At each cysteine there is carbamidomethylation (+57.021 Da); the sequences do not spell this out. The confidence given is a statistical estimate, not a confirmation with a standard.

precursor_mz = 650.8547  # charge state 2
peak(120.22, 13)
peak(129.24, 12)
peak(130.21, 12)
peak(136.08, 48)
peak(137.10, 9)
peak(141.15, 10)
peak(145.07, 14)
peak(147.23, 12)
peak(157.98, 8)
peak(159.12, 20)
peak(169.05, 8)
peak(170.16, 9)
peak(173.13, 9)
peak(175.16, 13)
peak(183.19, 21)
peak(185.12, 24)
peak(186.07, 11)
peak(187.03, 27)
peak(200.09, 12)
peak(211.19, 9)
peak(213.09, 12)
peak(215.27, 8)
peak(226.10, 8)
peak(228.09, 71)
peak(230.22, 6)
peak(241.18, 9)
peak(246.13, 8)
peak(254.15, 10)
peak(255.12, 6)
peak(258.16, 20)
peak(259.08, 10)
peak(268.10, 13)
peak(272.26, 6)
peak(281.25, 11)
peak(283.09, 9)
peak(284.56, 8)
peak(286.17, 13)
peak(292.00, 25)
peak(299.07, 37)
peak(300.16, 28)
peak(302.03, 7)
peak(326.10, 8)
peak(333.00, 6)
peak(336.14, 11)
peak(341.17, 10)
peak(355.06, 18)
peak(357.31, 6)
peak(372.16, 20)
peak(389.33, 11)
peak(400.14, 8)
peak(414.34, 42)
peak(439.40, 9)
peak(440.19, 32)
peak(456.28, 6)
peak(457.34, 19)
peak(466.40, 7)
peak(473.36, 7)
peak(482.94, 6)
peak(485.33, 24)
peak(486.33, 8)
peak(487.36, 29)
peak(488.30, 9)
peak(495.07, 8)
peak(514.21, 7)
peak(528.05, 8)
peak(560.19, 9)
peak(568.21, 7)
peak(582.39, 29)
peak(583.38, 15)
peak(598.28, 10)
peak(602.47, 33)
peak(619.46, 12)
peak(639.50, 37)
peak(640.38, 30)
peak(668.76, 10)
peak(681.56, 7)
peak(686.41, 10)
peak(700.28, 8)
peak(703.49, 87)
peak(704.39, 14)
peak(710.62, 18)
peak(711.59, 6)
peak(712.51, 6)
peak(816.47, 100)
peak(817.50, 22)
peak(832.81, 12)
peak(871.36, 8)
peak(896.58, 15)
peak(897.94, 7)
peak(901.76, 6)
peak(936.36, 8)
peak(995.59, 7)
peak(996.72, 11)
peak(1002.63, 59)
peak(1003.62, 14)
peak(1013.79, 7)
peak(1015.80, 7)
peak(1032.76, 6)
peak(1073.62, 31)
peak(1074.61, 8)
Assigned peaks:
  175.16 y1
  487.36 y4
  602.47 y5
  703.49 y6
  816.47 y7
  1002.63 y8
  1073.62 y9
  228.09 b2
  299.07 b3
  485.33 b4
  286.17 y2-NH3
  686.41 y6-NH3
  211.19 b2-NH3
  281.25 b3-H2O
  681.56 b6-H2O
  457.34 a4
  159.12 Imm-W
  486.33 b4 M+1
  488.30 y4 M+1
  704.39 y6 M+1
  817.50 y7 M+1
  1003.62 y8 M+1
  1074.61 y9 M+1
Sequence: INAWLTDALQR
Estimated confidence: secure
Modified residues: none | Chemical formula: C58H93N17O17 | Monoisotopic mass: 1299.6935 Da | Share of listed intensity explained: 40% | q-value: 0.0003 | Protein match: GTPase Der (engA, A0A1S1P018) | Neutral mass: 1299.695 Da

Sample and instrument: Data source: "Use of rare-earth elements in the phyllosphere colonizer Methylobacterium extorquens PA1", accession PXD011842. Biological source: Methylorubrum extorquens PA1. Sample details: strain: PA1; material: bacterial cells. The digesting enzyme was trypsin. Instrument: Orbitrap Fusion; fragmentation: HCD. The fragment scans are low resolution (about ±0.5 m/z).